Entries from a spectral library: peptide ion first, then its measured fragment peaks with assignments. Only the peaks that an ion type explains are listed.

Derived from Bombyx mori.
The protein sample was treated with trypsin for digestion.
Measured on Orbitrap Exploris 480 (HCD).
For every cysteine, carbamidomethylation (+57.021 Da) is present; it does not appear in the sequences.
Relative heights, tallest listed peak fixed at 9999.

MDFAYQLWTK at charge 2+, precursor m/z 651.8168
Peak: 136.077 / 6904 "Imm-Y"
Peak: 147.114 / 4140 "y1"
Peak: 159.093 / 3870 "Imm-W"
Peak: 191.119 / 1784 "FA-CO internal"
Peak: 207.115 / 767 "AY-CO internal"
Peak: 214.156 / 523 "QL-CO internal"
Peak: 219.082 / 3751 "a2"
Peak: 219.115 / 1241 "FA internal"
Peak: 230.153 / 844 "y2-H2O"
Peak: 235.109 / 2769 "AY internal"
Peak: 242.152 / 972 "QL internal"
Peak: 247.076 / 9999 "b2"
Peak: 248.163 / 3671 "y2"
Peak: 263.105 / 1354 "DF internal"
Peak: 272.178 / 621 "LW-CO internal"
Peak: 288.136 / 839 "WT internal"
Peak: 292.131 / 3423 "YQ internal"
Peak: 300.172 / 618 "LW internal"
Peak: 334.142 / 1975 "DFA internal"
Peak: 363.169 / 2524 "AYQ internal"
Peak: 394.146 / 3238 "b3"
Peak: 405.216 / 1731 "YQL internal"
Peak: 434.243 / 5330 "y3"
Peak: 476.252 / 1153 "AYQL internal"
Peak: 497.205 / 586 "DFAY internal"
Peak: 510.236 / 677 "FAYQ internal"
Peak: 547.328 / 3180 "y4"
Peak: 591.298 / 506 "YQLW internal"
Peak: 658.365 / 1373 "y5-NH3"
Peak: 675.389 / 1990 "y5"
Peak: 838.451 / 5082 "y6"
Peak: 909.492 / 3804 "y7"
Peak: 1056.559 / 2157 "y8"
Peak: 1171.590 / 1588 "y9"
Assignment confidence: 99%

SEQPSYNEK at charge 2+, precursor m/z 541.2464
Peak: 129.103 / 5107 "y1-H2O"
Peak: 130.087 / 1022 "y1-NH3"
Peak: 136.076 / 1297 "Imm-Y"
Peak: 147.114 / 1710 "y1"
Peak: 157.099 / 251 "PS-CO internal"
Peak: 185.093 / 593 "PS internal"
Peak: 189.088 / 7216 "a2"
Peak: 216.099 / 292 "NE-CO internal"
Peak: 217.083 / 5400 "b2"
Peak: 244.094 / 495 "NE internal"
Peak: 258.147 / 1048 "y2-H2O"
Peak: 276.158 / 790 "y2"
Peak: 345.142 / 854 "b3"
Peak: 365.145 / 399 "SYN internal"
Peak: 369.181 / 618 "y6²⁺"
Peak: 373.174 / 868 "y3-NH3"
Peak: 390.200 / 1936 "y3"
Peak: 424.203 / 1858 "y7-H2O²⁺"
Peak: 536.239 / 410 "y4-NH3"
Peak: 553.265 / 1411 "y4"
Peak: 591.244 / 1369 "PSYNE internal"
Peak: 623.275 / 309 "y5-NH3"
Peak: 640.297 / 2512 "y5"
Peak: 720.326 / 1181 "y6-NH3"
Peak: 737.351 / 9999 "y6"
Peak: 847.395 / 1192 "y7-H2O"
Peak: 865.405 / 342 "y7"
Assignment confidence: 99%

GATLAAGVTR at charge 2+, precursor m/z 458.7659
Peak: 101.072 / 715 "a2"
Peak: 112.088 / 1732 "Imm-R-NH3"
Peak: 129.067 / 605 "b2"
Peak: 129.114 / 323 "Imm-R"
Peak: 157.111 / 428 "y1-H2O"
Peak: 158.094 / 2637 "y1-NH3"
Peak: 175.120 / 9999 "y1"
Peak: 212.104 / 1136 "b3-H2O"
Peak: 230.115 / 4468 "b3"
Peak: 243.147 / 352 "y5-H2O²⁺"
Peak: 259.142 / 467 "y2-NH3"
Peak: 313.191 / 562 "LAAG internal"
Peak: 325.189 / 500 "b4-H2O"
Peak: 432.259 / 1357 "y4"
Peak: 503.297 / 2345 "y5"
Peak: 574.335 / 4399 "y6"
Peak: 687.419 / 1121 "y7"
Peak: 788.462 / 308 "y8"
Assignment confidence: 99%